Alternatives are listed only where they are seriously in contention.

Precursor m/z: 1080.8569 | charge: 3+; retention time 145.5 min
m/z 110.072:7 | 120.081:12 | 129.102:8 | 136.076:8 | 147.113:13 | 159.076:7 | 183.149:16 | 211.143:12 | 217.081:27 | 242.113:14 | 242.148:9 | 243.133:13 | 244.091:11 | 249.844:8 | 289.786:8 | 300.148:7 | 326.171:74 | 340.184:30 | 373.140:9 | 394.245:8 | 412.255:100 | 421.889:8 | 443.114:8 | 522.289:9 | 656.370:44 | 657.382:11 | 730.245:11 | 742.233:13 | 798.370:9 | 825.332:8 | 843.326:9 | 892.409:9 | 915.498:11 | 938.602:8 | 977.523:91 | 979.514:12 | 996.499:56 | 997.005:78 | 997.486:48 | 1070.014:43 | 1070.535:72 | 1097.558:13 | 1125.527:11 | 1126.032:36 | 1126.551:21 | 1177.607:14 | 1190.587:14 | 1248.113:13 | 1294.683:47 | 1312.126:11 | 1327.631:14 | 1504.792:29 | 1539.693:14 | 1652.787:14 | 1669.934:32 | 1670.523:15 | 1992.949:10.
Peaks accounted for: 412.26 y4, 977.52 y9, 997.01 y18^2+i, 996.50 y18^2, 656.37 y6, 1070.01 y19^2, 1126.03 y20-17^2+i, 340.18 PLE internal, 1327.63 b12-18, 1652.79 y15, 242.11 b3-18, 1190.59 y21^2, 147.11 y1, 120.08 immonium F, 1125.53 y20-17^2, 730.25 b7-17, 843.33 b8-17, 129.10 y1-18, 394.25 y4-18, 110.07 immonium H, 159.08 b2
Matches: {"ASTDNEELLQFPLELC(cam)SDSLPSHPFPPAK with an M+1 precursor": "weak", "ASTDN(deam)EELLQFPLELC(cam)SDSLPSHPFPPAK": "very weak"}
A deamidated peptide is hard to tell from a heavier isotope of the unmodified one.
Neutral mass: 3239.549 Da (M+1 peak)

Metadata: Source species: Homo sapiens. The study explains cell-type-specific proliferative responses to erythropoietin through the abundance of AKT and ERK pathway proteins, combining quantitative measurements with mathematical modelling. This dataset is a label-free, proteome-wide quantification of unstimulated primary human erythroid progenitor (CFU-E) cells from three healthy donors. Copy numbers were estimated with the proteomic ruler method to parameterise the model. Sample conditions: strain: primary erythroid progenitor (CFU-E) cells; material: whole cell lysate; clinical group: healthy donor; treatment: unstimulated, growth factor deprived; method: label-free LC-MS/MS, Q Exactive. Proteins were proteolysed with trypsin. MS/MS fragmentation: HCD.